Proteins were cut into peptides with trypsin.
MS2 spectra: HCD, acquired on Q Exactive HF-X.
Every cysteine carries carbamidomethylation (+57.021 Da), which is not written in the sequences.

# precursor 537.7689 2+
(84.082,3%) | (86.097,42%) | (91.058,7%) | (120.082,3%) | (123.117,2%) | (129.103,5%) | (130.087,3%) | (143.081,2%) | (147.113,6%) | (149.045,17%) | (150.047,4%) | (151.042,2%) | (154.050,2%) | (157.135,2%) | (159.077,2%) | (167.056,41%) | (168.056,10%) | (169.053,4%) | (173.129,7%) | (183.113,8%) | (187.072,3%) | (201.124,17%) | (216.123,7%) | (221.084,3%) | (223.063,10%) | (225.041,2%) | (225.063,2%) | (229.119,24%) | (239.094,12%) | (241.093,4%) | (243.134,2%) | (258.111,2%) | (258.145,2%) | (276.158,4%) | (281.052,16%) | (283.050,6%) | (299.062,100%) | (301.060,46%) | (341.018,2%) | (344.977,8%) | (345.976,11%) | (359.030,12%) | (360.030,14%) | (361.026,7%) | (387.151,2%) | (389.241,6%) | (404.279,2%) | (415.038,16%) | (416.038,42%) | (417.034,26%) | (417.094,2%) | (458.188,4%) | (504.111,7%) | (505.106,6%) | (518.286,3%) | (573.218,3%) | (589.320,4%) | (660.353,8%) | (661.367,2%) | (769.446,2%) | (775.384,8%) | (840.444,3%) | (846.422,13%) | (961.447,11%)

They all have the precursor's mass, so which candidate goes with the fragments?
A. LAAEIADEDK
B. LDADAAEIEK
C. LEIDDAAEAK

Select B (LDADAAEIEK). Matched b and y fragment ions: 2 for A, 10 for B and 3 for C.

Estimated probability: 99%
Fragment matches: 147.11 (y1), 276.16 (y2), 389.24 (y3), 518.29 (y4), 589.32 (y5), 660.35 (y6), 775.38 (y7), 846.42 (y8), 961.45 (y9), 229.12 (b2), 129.10 (y1-H2O), 130.09 (y1-NH3), 258.15 (y2-H2O), 201.12 (a2), 258.11 (internal-ADA), 387.15 (internal-DAAE), 84.08 (immonium K-NH3), 86.10 (immonium L/I)